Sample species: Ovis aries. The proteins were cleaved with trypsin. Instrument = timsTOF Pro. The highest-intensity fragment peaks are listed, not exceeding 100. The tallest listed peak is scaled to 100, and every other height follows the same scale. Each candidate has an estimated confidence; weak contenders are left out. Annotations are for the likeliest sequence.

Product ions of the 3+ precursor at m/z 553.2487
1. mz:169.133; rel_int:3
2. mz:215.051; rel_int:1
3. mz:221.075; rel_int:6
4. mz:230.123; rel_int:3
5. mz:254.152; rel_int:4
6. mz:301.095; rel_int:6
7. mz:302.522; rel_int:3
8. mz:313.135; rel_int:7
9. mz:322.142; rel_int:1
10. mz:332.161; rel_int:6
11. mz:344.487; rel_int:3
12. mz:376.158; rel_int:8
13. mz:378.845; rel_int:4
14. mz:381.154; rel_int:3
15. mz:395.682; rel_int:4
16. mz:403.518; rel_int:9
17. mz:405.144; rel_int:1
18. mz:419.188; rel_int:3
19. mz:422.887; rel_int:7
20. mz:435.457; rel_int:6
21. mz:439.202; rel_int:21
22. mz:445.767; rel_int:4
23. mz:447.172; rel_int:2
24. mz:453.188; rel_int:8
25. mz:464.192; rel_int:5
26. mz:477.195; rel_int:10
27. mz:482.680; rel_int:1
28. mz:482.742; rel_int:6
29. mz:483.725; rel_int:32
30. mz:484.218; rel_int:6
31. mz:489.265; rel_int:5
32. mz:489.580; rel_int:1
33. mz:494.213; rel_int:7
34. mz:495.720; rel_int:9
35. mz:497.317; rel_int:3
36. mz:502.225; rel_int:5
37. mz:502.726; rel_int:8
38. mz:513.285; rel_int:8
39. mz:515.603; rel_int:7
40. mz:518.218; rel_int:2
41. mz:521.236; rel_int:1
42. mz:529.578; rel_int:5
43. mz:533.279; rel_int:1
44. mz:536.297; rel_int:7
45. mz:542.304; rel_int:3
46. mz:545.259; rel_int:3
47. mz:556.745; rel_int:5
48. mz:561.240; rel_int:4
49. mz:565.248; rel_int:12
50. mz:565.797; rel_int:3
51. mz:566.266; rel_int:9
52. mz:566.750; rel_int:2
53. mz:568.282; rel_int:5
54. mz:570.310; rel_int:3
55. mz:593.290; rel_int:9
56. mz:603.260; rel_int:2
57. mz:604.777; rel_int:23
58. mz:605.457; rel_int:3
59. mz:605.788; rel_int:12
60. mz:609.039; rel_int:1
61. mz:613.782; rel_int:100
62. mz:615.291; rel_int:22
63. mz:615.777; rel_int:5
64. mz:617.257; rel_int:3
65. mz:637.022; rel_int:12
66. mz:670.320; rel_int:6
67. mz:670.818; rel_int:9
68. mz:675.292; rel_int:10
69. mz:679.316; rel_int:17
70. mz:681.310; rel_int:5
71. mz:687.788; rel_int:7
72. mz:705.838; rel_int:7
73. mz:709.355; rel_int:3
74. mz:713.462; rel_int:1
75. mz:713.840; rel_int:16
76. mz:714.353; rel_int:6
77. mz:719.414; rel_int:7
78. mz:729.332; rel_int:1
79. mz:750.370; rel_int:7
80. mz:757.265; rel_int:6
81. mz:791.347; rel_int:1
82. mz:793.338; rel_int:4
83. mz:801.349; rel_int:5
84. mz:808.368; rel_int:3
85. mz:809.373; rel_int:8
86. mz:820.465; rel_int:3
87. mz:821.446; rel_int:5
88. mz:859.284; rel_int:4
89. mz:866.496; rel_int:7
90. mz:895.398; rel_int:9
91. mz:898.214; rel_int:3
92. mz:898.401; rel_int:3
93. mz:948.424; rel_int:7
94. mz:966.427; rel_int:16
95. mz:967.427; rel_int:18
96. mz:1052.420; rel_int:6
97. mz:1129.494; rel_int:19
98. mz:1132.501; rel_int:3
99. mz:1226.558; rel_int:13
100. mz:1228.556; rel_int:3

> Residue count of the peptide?
Number of residues: 14.

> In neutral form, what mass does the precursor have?
It comes to 1656.724 Da, via (m/z − 1.00728) × 3.

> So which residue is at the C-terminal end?
It is arginine (R).

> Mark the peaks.
464.192 [y3 +EC[Carbamidomethyl]R], 679.316 [y5 +SK], 808.368 [y6 +E], 895.398 [y7 +S], 966.427 [y8 +A], 483.725 [y8²⁺], 1129.494 [y9 +Y], 565.248 [y9²⁺], 1226.558 [y10 +P], 613.782 [y10²⁺], 670.320 [y11²⁺ +L], 713.840 [y12²⁺ +S], 447.172 [y3-NH3], 791.347 [y6-NH3], 395.682 [y6-H2O²⁺], 439.202 [y7-H2O²⁺], 948.424 [y8-H2O], 556.745 [y9-NH3²⁺], 604.777 [y10-H2O²⁺], 301.095 [b3-H2O], 322.142 [internal-YAS], 332.161 [internal-PYA], 670.818 [y11²⁺ iso1], 967.427 [y8 iso1]

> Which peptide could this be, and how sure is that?
AC[Carbamidomethyl]SLPYASESKEC[Carbamidomethyl]R, probability 0.99

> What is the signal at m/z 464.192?
The peak at m/z 464.192 comes from y3, that is, the last 3 residues (ECR), charge 1+.

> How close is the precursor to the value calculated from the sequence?
The calculated m/z equals 553.2485; accordingly, the error equals +0.4 ppm.

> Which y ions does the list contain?
y3, y5, y6, y7, y8, y9, y10, y11 and y12.

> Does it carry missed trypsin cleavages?
1, after K11.